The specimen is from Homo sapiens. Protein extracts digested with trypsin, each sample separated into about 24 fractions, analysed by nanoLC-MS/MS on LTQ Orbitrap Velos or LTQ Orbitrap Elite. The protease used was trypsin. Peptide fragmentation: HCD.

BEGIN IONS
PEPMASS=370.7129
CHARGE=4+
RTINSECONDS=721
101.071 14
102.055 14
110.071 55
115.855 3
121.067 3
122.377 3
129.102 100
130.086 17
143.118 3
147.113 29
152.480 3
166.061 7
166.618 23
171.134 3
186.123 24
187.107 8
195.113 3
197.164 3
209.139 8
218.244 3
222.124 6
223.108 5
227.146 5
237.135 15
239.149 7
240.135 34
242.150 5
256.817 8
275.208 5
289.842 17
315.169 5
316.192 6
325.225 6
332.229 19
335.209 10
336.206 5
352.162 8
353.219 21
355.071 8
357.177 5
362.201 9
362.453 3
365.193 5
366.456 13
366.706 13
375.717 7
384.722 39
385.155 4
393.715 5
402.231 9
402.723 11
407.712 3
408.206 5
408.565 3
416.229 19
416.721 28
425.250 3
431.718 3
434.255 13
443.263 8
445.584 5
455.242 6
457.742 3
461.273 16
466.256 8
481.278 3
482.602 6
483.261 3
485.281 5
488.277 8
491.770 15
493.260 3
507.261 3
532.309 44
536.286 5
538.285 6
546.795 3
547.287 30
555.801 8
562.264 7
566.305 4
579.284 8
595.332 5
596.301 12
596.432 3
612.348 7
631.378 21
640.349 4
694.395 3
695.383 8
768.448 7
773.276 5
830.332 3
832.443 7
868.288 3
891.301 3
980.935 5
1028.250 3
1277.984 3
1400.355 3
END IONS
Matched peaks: a1 = 101.071, immonium E = 102.055, immonium H = 110.071, y1-H2O = 129.102, y1-NH3 = 130.086, y1 = 147.113, y3++ = 166.618, int(GK) = 186.123, int(VH-CO) = 209.139, int(VH) = 237.135, b2-H2O = 239.149, b2-NH3 = 240.135, int(LQ) = 242.150, y7+++ = 256.817, y2 = 275.208, y8+++ = 289.842, int(EGK) = 315.169, y6++ = 316.192, y3 = 332.229, int(VHV) = 336.206, int(DVH) = 352.162, b3-NH3 = 353.219, int(LQD) = 357.177, prec-NH3++++ = 366.456, prec-NH3++++ 13C = 366.706, y7-H2O++ = 375.717, y7++ = 384.722, y11+++ = 408.565, b7-H2O++ = 416.229, b7-NH3++ = 416.721, y8-H2O++ = 425.250, y8++ = 434.255, y4-H2O = 443.263, y4 = 461.273, b8-NH3++ = 466.256, b4-NH3 = 481.278, y9-NH3++ = 483.261, y9++ = 491.770, y5 = 532.309, y10-H2O++ = 546.795, y10-NH3++ = 547.287, y10++ = 555.801, b5-NH3 = 596.301, y11++ = 612.348, y6 = 631.378, b6-H2O = 694.395
Leading candidate: QKLQDVHVAEGKK [99%]
Calculated mass: 1478.8205 Da; Precursor error: +1.3 ppm; Intensity explained: 74%; Taxon: Homo sapiens; Order not shown by the fragments: Q1-K2